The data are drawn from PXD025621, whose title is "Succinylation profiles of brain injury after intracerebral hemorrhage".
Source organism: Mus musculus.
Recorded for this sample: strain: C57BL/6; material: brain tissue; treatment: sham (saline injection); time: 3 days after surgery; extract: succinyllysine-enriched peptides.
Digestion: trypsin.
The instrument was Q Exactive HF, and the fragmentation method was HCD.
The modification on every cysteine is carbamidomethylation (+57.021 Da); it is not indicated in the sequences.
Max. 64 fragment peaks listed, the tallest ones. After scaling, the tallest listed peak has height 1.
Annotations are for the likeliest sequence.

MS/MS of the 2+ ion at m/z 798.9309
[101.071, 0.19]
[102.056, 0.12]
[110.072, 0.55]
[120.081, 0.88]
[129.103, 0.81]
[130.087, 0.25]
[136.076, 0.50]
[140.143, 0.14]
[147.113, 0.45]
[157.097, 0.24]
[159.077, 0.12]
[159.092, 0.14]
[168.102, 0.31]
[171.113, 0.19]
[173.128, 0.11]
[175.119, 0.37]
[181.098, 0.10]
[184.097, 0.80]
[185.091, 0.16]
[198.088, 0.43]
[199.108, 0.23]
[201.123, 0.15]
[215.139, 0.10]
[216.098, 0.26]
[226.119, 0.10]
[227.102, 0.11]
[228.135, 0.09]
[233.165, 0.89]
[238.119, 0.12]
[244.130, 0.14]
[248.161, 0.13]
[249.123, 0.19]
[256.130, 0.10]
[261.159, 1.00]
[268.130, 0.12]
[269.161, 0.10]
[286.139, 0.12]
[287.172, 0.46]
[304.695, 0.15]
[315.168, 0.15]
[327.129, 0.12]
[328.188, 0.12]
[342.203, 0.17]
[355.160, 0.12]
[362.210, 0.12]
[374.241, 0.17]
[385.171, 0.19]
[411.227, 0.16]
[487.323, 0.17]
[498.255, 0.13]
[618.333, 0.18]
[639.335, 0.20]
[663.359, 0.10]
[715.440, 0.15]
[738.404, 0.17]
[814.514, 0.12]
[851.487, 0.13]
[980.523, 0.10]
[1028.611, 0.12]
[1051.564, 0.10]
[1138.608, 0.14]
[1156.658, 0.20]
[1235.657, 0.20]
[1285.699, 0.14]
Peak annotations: y1 147.11, y2 248.16, y3 411.23, y4 639.34, y5 738.40, y6 851.49, y7 980.52, y8 1051.56, y9 1138.61, y10 1235.66, y10²⁺ 618.33, b2 261.16, b3 362.21, y1-H2O 129.10, y1-NH3 130.09, a2 233.17, int(PSA-H2O) 238.12, int(PSA) 256.13, int(TPS-H2O) 268.13, int(TPS) 286.14, int(EIV) 342.20, int(PSAE) 385.17, int(PSAEI) 498.26, E immonium 102.06, F immonium 120.08, Y immonium 136.08
ID: IFTPSAEIVK[+100.0160]YTK, probability 0.99
Modified residues: succinylation on K10
Calculated mass: 1595.8447 Da
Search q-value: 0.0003
Source protein: Polyribonucleotide nucleotidyltransferase 1, mitochondrial (Pnpt1, Q8K1R3)
Position in protein: 276-288
Organism: Mus musculus
Precursor neutral mass: 1595.847 Da
Stretches of unproven order: I1-F2